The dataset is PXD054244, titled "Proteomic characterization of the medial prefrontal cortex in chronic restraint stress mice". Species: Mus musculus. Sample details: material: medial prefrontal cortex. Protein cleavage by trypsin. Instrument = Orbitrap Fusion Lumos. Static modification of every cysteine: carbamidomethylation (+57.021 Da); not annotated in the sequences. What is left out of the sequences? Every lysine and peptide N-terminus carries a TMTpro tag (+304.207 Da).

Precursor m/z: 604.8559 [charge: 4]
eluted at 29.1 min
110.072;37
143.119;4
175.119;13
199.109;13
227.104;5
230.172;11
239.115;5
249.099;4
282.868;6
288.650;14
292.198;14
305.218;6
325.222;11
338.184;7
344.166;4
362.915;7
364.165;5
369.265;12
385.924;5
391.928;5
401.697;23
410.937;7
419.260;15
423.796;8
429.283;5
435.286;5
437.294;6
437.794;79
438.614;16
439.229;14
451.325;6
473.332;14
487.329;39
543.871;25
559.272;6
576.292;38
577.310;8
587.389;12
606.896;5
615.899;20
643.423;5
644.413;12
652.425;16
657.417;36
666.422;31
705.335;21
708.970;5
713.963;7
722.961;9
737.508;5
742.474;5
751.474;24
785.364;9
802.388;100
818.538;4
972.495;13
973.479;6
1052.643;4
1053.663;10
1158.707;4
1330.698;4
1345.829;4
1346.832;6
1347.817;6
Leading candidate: KHVLSGTLGIPEHTYR (almost certain)
PTMs: only the fixed ones
Formula: C97[13C]14H180N26[15N]4O29
Precursor error: +2.5 ppm
Explained intensity: 77%
From protein: Thy-1 membrane glycoprotein (Thy1, P01831)
Precursor neutral mass: 2415.394 Da
Peak assignments: 110.072 is imm(H) | 175.119 is y_1 | 199.109 is internal PE-CO | 227.104 is internal PE | 239.115 is internal HT | 288.650 is y_4 2+ | 292.198 is b_2 3+ | 305.218 is whole tag | 325.222 is b_3 3+ | 338.184 is y_2 | 344.166 is y_5-H2O 2+ | 362.915 is b_4 3+ | 364.165 is internal PEH | 369.265 is b_1 2+ | 391.928 is b_5 3+ | 401.697 is y_6 2+ | 410.937 is b_6 3+ | 429.283 is b_2-NH3 2+ | 437.794 is b_2 2+ | 439.229 is y_3 | 487.329 is b_3 2+ | 543.871 is b_4 2+ | 576.292 is y_4 | 587.389 is b_5 2+ | 606.896 is b_6-H2O 2+ | 615.899 is b_6 2+ | 657.417 is b_7-H2O 2+ | 666.422 is b_7 2+ | 705.335 is y_5 | 713.963 is b_8-H2O 2+ | 722.961 is b_8 2+ | 742.474 is b_9-H2O 2+ | 751.474 is b_9 2+ | 785.364 is y_6-NH3 | 802.388 is y_6 | 972.495 is y_8